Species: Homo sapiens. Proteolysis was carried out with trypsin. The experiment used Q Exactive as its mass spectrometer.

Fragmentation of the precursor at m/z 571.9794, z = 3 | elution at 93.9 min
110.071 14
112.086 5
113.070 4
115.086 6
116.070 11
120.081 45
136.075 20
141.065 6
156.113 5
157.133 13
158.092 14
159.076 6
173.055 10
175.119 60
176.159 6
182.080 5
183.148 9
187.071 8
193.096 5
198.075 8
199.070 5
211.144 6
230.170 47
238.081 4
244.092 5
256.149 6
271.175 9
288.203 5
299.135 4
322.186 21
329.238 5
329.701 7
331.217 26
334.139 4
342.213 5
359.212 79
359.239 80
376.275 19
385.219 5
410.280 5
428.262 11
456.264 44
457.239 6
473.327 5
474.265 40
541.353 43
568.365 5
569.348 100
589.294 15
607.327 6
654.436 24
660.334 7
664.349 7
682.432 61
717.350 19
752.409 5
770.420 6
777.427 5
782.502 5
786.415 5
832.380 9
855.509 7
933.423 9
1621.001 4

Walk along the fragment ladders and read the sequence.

Given a precursor m/z of 571.9794 and a charge of 3+, the neutral mass equals 1712.916 Da.

In the y series, reading runs from the C-terminus and begins at water plus a proton (19.018):
y1 175.119: +156.101 = R
y2 288.203: +113.084 = L/I
y3 359.239: +71.036 = A
y4 474.265: +115.026 = maybe D
y5 589.294: +115.029 = D
y6 660.334: +71.040 = A
y7 717.350: +57.016 = G
y8 832.380: +115.030 = maybe D
y9 933.423: +101.043 = T
MH+ minus the last y ion: 780.50 = a gap of unknown composition

b series, N-terminal end first, starting from the mass of a proton (1.007):
b1 359.212: +358.205 = E with the terminal +229.16
b2 456.264: +97.052 = P
b3 569.348: +113.084 = L/I
b4 682.432: +113.084 = L/I

Between the cleavages of b 682.432 and y 933.423, by the precursor mass: 99.08 = V

These singly charged ions give only part of the sequence: (+229.16)-EPLLVT[115.030]GAD[115.026]ALR. I and L are not distinguished.

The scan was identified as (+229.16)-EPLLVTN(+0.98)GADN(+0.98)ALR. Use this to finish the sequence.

N(+0.98) accounts for the 115.030 gap (calc. 115.027).
N(+0.98) accounts for the 115.026 gap (calc. 115.027).
Calculated mass 1712.915 Da; observed 1712.916 Da.

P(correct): 99%
Fragment assignments:
* 569.348 = b3
* 359.239 = y3
* 359.212 = b1
* 682.432 = b4
* 175.119 = y1
* 230.170 = whole tag
* 456.264 = b2
* 541.353 = a3
* 474.265 = y4
* 331.217 = a1
* 654.436 = a4
* 717.350 = y7
* 589.294 = y5
* 158.092 = y1-NH3
* 173.055 = int. N(+0.98)G
* 183.148 = int. PL-CO
* 271.175 = y2-NH3
* 933.423 = y9
* 832.380 = y8
* 187.071 = int. AD
* 660.334 = y6
* 211.144 = int. PL
* 457.239 = y4-NH3
* 159.076 = int. AD-CO
* 288.203 = y2
* 112.086 = imm. R-NH3
* 342.213 = y3-NH3
* 244.092 = int. N(+0.98)GA